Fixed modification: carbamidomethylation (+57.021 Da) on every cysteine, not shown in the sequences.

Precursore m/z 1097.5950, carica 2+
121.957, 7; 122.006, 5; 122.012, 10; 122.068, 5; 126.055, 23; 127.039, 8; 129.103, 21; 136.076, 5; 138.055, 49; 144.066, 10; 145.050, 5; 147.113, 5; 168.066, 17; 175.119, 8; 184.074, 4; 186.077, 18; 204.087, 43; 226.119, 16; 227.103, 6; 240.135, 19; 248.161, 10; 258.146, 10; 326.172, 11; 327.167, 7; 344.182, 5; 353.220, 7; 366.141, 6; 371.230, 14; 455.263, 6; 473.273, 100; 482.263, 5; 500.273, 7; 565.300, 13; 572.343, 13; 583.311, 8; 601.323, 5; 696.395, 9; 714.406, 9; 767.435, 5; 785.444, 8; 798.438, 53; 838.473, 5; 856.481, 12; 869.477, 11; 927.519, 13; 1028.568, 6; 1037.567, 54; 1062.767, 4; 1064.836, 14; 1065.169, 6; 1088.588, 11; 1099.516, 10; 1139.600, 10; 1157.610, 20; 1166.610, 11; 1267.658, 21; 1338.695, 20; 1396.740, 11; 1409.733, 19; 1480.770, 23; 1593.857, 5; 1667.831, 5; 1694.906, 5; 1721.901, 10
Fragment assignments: y4 (473.273) | y10 (1037.567) | y7 (798.438) | y15 (1480.770) | y12 (1267.658) | y1-H2O (129.103) | b11 (1157.610) | y13 (1338.695) | b2-H2O (240.135) | y14 (1409.733) | PQ internal (226.119) | b3 (371.230) | PAAPEV internal (565.300) | b9 (927.519) | y5 (572.343) | b8 (856.481) | b14 (1396.740) | y11 (1166.610) | PEV internal (326.172) | precursor-H2O++ (1088.588) | y8 (869.477) | b17 (1721.901) | b2 (258.146) | b11-H2O (1139.600) | y2 (248.161) | b6-H2O (696.395) | b6 (714.406) | b7 (785.444) | b5-H2O (583.311) | b3-H2O (353.220) | PQT internal (327.167) | b4 (500.273) | b10 (1028.568) | EP internal (227.103) | y4-H2O (455.263) | b7-H2O (767.435) | b5 (601.323) | b4-H2O (482.263) | b8-H2O (838.473) | y16 (1593.857) | IET internal (344.182) | y17 (1694.906) | y1 (147.113)
Candidates, best first:
- EKIETIAAATEPAAPEVPQTK | 99%
Modified residues: none | Monoisotopic mass: 2193.1529 Da | Bond coverage: 16 of 20 | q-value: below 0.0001 | Order not fixed by the main ion series: E1-K2, P12-A13, P15-E16, P18-Q19

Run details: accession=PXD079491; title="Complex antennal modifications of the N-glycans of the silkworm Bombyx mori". Organism(s): Bombyx mori. Sample conditions: extract: HILIC glycopeptide enrichment, trypsin in-solution digest. Peptides were generated by digestion with trypsin. Mass spectrometer: Q Exactive HF. Fragmentation method: HCD.